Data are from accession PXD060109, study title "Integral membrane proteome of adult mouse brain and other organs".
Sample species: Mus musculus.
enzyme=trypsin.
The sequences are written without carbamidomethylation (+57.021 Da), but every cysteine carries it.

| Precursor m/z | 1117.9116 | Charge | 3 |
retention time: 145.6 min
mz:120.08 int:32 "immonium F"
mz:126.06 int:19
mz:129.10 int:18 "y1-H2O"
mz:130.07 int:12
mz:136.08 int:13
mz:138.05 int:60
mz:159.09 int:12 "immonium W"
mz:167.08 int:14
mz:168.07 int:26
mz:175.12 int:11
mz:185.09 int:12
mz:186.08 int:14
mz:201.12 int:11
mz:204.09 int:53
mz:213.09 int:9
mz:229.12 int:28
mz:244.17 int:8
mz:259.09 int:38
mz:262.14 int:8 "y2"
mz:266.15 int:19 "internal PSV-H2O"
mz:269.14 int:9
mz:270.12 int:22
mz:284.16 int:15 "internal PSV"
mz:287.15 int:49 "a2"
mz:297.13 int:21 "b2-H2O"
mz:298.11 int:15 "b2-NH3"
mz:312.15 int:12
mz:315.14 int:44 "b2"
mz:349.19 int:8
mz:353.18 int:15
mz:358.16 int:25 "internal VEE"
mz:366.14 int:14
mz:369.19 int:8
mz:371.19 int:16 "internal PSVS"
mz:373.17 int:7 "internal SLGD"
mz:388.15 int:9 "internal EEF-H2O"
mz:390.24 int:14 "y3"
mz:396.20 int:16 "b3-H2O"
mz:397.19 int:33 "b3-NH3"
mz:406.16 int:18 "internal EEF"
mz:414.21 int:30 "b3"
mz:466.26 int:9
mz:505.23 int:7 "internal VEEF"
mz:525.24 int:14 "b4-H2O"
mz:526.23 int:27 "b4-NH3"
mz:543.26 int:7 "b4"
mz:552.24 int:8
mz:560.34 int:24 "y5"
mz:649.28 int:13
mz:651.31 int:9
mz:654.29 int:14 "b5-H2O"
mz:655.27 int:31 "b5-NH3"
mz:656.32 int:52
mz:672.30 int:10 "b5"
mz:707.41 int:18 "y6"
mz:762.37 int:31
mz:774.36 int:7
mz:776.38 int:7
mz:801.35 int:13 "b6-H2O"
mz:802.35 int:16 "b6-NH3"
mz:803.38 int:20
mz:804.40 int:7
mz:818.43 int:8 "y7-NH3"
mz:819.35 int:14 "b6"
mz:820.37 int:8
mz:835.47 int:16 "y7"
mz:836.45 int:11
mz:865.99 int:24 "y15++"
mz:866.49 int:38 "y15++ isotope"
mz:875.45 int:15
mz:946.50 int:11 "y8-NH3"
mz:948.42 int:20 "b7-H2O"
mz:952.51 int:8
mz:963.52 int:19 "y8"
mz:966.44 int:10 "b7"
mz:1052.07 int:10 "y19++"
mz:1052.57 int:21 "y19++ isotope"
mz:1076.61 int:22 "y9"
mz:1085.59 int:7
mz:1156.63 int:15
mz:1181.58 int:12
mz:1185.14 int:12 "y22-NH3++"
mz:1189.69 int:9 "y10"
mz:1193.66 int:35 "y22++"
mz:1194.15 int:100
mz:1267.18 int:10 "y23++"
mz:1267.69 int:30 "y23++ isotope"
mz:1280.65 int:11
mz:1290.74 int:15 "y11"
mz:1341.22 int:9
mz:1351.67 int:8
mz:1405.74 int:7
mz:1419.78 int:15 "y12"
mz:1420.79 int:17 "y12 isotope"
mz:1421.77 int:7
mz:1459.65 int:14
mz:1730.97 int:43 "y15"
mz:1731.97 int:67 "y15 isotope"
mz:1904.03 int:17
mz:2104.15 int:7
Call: QWVEEFFPSVSLGDPTLETLLQQFGLKDK
Estimated confidence: confident, 99%
Other contenders: -
Precursor error: +1.6 ppm
Share of listed intensity explained: 56%
Bonds covered: 18 of 28
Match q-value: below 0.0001
Organism: Mus musculus
Residues whose order the peaks leave open: Q1-W2, P8-V10, S11-D14, P15-L17, G25-L26, D28-K29